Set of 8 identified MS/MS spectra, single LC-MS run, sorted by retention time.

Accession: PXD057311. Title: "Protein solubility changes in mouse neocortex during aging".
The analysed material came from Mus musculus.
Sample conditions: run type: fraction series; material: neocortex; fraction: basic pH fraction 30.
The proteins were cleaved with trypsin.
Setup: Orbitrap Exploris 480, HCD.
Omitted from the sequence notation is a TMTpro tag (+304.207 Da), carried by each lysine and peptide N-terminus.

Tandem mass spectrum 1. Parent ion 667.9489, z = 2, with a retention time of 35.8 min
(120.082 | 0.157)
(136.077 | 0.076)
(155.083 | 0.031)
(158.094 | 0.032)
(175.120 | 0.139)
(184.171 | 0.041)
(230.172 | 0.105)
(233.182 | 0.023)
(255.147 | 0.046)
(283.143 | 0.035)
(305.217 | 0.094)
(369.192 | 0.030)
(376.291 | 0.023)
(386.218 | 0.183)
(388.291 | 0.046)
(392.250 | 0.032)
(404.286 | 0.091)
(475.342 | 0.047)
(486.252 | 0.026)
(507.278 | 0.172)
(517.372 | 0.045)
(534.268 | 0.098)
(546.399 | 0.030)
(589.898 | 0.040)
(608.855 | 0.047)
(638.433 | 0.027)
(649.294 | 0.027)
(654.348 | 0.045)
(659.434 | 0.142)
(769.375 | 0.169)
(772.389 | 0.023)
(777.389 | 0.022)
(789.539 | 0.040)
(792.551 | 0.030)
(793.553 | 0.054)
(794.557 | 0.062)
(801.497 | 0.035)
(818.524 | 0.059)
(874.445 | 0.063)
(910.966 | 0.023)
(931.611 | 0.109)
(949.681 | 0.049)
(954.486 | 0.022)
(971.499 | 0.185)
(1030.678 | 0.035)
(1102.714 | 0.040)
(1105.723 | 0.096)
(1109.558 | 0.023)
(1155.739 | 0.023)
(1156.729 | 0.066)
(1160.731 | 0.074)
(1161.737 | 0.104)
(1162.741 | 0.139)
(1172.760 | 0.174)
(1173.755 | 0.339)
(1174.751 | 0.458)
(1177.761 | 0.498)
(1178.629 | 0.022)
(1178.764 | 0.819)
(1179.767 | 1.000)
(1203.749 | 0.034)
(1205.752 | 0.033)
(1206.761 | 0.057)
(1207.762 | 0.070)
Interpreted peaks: y1 +R = 175.120, y4 +PGG = 386.218, y5 +K = 818.524, y6 +L = 931.611, b1 +V = 404.286, b2 +L = 517.372, b3 +K = 949.681, y1-NH3 = 158.094, y4-NH3 = 369.192, y5-NH3 = 801.497, a1 = 376.291, parent-NH3(2+) = 659.434, intact tag = 305.217
Interpretation: VLKPGGR (very likely, 90%)

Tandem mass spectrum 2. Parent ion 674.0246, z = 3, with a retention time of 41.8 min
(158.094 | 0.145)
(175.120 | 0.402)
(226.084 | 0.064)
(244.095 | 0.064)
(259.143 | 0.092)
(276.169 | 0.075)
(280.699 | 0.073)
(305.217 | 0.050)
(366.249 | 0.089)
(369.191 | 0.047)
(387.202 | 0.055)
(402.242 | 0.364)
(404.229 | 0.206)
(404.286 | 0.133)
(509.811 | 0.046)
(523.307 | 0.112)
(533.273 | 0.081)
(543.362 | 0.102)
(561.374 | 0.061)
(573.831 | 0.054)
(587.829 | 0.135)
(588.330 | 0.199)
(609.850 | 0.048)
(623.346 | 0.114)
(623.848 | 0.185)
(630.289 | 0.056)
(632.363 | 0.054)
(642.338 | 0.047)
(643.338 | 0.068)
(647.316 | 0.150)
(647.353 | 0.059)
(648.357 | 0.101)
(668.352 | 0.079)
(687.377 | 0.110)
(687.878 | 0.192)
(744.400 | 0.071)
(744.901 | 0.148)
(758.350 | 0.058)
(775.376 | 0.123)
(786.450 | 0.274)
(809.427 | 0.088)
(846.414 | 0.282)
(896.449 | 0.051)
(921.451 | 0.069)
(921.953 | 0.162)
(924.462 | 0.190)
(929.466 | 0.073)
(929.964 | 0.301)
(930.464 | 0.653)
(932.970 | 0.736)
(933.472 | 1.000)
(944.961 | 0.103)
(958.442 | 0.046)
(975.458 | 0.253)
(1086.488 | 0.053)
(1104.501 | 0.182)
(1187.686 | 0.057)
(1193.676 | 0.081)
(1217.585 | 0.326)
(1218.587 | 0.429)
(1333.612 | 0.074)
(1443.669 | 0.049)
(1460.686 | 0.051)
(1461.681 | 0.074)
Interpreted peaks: y1 +R = 175.120, y2 +T = 276.169, y3 +Q = 404.229, y4 +E = 533.273, y5 +N = 647.316, y6 +Q = 775.376, y7 +A = 846.414, y8 +E = 975.458, y9 +E = 1104.501, y10 +L = 1217.585, y12 +QD = 1460.686, b1 +V = 404.286, b2(2+) +R = 280.699, b4(2+) +QD = 402.242, b6(2+) +LE = 523.307, b7(2+) +E = 587.829, b8(2+) +A = 623.346, b9(2+) +Q = 687.377, b10(2+) +N = 744.400, y1-NH3 = 158.094, y2-NH3 = 259.143, y3-NH3 = 387.202, y5-NH3 = 630.289, y6-NH3 = 758.350, y9-H2O = 1086.488, b2-NH3 = 543.362, b4-NH3 = 786.450, parent-NH3(3+) = 668.352, int(QD) = 244.095, intact tag = 305.217, y10 iso1 = 1218.587, y12 iso1 = 1461.681
Interpretation: VRQDLEEAQNEQTR (near certain, 99%)

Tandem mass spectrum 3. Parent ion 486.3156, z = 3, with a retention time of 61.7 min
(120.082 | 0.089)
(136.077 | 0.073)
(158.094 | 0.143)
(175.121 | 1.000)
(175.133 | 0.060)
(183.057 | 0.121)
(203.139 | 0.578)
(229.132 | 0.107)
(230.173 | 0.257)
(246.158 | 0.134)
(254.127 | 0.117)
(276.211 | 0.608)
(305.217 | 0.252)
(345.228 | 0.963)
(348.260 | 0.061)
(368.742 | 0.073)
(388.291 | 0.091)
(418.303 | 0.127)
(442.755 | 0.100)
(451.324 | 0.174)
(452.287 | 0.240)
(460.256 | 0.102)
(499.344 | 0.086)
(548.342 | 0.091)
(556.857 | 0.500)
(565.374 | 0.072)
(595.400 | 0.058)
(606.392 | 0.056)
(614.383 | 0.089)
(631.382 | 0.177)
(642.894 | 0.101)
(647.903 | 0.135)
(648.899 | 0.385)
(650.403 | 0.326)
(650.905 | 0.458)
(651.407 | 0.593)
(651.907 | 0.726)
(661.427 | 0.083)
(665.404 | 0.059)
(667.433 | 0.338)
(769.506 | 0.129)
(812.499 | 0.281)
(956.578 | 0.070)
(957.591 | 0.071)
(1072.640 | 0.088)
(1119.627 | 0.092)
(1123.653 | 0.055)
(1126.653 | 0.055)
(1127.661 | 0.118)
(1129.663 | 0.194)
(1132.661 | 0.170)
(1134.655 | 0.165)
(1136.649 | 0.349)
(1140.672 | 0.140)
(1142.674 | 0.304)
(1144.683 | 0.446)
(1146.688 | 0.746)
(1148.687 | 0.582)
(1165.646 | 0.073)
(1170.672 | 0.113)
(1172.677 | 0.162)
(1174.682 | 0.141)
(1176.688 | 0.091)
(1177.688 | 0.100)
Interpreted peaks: y1 +R = 175.121, y2 +A = 246.158, y3 +V = 345.228, y4 +D = 460.256, b1 +F = 452.287, b2 +I = 565.374, b3(2+) +K = 499.344, b4(2+) +D = 556.857, b5(2+) +V = 606.392, y1-NH3 = 158.094, y2-NH3 = 229.132, b4-NH3(2+) = 548.342, int(IKD) = 661.427, immonium F = 120.082, intact tag = 305.217
Interpretation: FIKDVAR (near certain, 99%)

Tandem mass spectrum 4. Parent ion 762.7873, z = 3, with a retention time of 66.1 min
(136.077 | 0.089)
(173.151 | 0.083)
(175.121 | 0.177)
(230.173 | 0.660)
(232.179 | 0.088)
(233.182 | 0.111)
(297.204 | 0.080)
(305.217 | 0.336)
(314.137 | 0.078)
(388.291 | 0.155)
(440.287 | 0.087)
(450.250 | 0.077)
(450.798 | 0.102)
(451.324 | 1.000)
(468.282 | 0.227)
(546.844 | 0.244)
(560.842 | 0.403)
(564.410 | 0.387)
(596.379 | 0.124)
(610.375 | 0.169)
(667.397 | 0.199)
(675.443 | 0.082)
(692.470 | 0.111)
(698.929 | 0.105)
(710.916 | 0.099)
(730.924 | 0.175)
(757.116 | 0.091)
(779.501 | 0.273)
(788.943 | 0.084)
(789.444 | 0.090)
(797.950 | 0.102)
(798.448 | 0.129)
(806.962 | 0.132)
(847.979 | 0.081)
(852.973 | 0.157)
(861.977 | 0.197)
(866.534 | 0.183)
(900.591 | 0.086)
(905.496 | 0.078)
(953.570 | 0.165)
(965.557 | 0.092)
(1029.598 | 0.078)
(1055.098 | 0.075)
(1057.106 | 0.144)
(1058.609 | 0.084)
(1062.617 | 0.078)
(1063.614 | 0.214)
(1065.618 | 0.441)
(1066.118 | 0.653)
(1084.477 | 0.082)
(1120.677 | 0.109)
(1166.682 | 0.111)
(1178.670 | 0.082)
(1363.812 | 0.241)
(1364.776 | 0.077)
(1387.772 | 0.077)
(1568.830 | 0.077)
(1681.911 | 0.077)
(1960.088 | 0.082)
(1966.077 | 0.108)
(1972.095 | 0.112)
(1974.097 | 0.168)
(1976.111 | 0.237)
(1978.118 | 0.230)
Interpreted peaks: y1 +K = 451.324, y2 +I = 564.410, y3 +Q = 692.470, y4 +S = 779.501, y5 +S = 866.534, y6 +S = 953.570, y8 +VN = 1166.682, b1 +Y = 468.282, b2 +K = 900.591, b2(2+) = 450.798, b4 +GY = 1120.677, b4(2+) = 560.842, b5(2+) +V = 610.375, b6(2+) +N = 667.397, b7(2+) +S = 710.916, b9(2+) +SS = 797.950, b10(2+) +Q = 861.977, y3-NH3 = 675.443, b9-H2O(2+) = 788.943, b10-H2O(2+) = 852.973, a1 = 440.287, parent-NH3(3+) = 757.116, immonium Y = 136.077, intact tag = 305.217, b9-H2O(2+) iso1 = 789.444, b9(2+) iso1 = 798.448
Interpretation: YKGYVNSSSQIK (near certain, 99%)

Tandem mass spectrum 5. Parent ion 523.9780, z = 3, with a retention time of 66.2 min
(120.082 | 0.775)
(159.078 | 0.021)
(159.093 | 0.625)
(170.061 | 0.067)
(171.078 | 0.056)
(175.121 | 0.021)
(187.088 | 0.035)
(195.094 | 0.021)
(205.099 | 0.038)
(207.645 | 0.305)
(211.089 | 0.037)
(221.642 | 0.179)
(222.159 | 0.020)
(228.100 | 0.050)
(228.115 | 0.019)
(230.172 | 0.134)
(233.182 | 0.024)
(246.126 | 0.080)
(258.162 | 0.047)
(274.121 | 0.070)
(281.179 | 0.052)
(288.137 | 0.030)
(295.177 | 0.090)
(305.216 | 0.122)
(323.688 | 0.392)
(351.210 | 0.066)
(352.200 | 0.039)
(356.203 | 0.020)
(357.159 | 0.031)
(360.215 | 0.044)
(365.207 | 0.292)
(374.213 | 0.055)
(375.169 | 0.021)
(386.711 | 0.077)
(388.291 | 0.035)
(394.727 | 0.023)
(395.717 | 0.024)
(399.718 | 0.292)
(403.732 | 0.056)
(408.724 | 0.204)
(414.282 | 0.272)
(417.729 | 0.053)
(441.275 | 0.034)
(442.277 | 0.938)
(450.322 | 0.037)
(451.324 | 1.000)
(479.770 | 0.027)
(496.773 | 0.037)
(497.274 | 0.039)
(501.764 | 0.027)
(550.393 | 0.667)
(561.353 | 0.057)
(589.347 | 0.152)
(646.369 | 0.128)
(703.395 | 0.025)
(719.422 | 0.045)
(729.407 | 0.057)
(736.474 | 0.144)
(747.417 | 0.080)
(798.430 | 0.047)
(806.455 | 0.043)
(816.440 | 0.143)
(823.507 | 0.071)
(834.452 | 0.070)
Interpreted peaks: y1 +K = 451.324, y2 +V = 550.393, y3 +W = 736.474, y4 +S = 823.507, b1 +H = 442.277, b1(2+) = 221.642, b2 +F = 589.347, b2(2+) = 295.177, b3 +G = 646.369, b3(2+) = 323.688, b4 +T = 747.417, b4(2+) = 374.213, b5 +S = 834.452, b5(2+) = 417.729, b4-H2O = 729.407, b4-H2O(2+) = 365.207, b5-H2O = 816.440, b5-H2O(2+) = 408.724, b6-H2O(2+) = 501.764, a1 = 414.282, a2 = 561.353, a4 = 719.422, a5 = 806.455, int(GT) = 159.078, int(FG) = 205.099, int(SW-CO) = 246.126, int(SW) = 274.121, int(TSW-H2O) = 357.159, int(TSW) = 375.169, immonium F = 120.082, immonium W = 159.093, intact tag = 305.216
Interpretation: HFGTSWVK (near certain, 99%)

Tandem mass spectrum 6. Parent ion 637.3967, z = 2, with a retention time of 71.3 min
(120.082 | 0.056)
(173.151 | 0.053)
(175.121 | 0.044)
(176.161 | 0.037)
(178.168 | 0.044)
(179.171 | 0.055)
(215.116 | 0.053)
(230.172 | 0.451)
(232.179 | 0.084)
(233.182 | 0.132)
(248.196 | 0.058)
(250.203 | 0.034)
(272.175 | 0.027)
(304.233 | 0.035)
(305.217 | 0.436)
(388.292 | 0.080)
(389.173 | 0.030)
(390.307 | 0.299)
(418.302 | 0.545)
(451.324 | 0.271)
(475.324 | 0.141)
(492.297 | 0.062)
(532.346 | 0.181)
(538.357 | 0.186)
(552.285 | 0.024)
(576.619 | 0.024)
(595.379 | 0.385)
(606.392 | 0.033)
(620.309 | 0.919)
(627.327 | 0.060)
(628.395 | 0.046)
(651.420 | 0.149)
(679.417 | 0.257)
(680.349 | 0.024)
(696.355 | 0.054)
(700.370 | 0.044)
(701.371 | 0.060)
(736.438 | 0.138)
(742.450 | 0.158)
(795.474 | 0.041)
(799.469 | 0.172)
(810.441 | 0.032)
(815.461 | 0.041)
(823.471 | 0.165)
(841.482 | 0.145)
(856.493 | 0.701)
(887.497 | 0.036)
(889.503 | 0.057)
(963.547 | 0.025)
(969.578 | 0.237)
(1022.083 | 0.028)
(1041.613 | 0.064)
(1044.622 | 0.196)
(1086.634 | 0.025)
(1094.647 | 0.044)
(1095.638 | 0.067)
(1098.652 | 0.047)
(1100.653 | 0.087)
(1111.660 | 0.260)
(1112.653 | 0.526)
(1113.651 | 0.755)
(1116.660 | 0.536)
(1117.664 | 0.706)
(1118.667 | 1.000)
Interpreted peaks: y1 +K = 451.324, y2 +S = 538.357, y3 +G = 595.379, y4 +F = 742.450, y5 +G = 799.469, y6 +G = 856.493, b1 +L = 418.302, b2 +G = 475.324, b3 +G = 532.346, b4 +F = 679.417, b5 +G = 736.438, b6 +S = 823.471, a1 = 390.307, a4 = 651.420, a6 = 795.474, parent-H2O(2+) = 628.395, immonium F = 120.082, intact tag = 305.217
Interpretation: LGGFGSK (near certain, 99%)

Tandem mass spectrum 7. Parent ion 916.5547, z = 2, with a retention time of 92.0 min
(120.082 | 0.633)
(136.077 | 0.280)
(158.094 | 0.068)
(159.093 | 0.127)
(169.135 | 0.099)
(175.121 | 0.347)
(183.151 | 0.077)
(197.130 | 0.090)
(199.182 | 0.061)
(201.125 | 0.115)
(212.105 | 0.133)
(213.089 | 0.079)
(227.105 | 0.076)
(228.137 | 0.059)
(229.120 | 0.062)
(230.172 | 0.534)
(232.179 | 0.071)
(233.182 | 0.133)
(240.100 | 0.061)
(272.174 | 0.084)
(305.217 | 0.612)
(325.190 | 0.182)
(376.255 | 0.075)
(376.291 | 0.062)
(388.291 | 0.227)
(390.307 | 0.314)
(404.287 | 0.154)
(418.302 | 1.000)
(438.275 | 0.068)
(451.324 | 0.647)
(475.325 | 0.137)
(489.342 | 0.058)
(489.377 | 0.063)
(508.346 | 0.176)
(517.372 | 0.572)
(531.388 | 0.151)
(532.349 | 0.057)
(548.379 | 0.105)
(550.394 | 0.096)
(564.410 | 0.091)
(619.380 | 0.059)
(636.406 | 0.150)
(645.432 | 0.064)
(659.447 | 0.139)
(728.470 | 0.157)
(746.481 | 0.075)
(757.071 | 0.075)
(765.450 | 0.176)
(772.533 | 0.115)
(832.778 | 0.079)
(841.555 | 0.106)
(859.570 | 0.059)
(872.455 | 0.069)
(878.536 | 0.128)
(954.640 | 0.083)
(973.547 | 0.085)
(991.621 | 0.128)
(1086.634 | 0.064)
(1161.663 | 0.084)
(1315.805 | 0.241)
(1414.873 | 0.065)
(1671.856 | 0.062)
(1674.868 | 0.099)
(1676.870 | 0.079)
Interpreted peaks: y1 +K = 451.324, y2 +L = 564.410, y5 +YMD = 973.547, y6 +I = 1086.634, b1 +V = 404.287, b2 +A = 475.325, b5 +ISA = 746.481, b6 +I = 859.570, b5-H2O = 728.470, b6-H2O = 841.555, a1 = 376.291, immonium Y = 136.077, intact tag = 305.217
Interpretation: VAISAIYMDLK (very likely, 90%); VAIASIYMDLK (long shot, 5%)
The order of two neighbouring residues is in doubt.
Likely also present: IVPNILLEQGK [z=2] - y2 = 508.346, b2 = 517.372, y3 = 636.406, y4 = 765.450, y5 = 878.536, b6 = 954.640, y6 = 991.621, y9 = 1315.805, y10 = 1414.873

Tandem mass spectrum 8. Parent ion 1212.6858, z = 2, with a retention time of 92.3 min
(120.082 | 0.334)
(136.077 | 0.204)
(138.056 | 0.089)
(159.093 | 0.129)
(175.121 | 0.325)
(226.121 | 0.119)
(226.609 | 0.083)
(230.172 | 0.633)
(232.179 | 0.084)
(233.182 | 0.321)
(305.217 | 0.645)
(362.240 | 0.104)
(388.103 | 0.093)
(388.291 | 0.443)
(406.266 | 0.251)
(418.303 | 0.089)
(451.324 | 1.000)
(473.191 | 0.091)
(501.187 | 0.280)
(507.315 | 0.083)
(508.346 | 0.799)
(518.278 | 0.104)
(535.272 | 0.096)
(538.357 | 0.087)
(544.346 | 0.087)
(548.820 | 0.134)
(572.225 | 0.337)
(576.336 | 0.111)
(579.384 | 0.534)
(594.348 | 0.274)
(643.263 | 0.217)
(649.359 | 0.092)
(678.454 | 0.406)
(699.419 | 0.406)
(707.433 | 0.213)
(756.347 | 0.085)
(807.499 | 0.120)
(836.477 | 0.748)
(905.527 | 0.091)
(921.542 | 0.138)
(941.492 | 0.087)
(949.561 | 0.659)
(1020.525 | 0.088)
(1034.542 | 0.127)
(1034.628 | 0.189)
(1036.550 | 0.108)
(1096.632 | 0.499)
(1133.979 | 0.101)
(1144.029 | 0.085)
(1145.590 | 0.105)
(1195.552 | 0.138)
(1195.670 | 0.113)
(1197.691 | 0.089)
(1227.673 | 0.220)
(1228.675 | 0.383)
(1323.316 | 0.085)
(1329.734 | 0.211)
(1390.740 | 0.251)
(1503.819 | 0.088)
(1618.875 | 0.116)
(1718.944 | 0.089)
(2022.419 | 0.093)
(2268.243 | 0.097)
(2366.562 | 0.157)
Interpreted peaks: y1 +K = 451.324, y2 +G = 508.346, y3 +A = 579.384, y4 +V = 678.454, y5 +E = 807.499, y6 +N = 921.542, y7 +L = 1034.628, y8 +Y = 1197.691, b1 +T = 406.266, b2 +T = 507.315, b3 +S = 594.348, b4 +L = 707.433, b5 +E = 836.477, b6 +L = 949.561, b7 +F = 1096.632, b8 +M = 1227.673, b9 +Y = 1390.740, b10 +L = 1503.819, b3-H2O = 576.336, immonium F = 120.082, immonium Y = 136.077, intact tag = 305.217
Interpretation: TTSLELFMYLNEVAGK (near certain, 99%)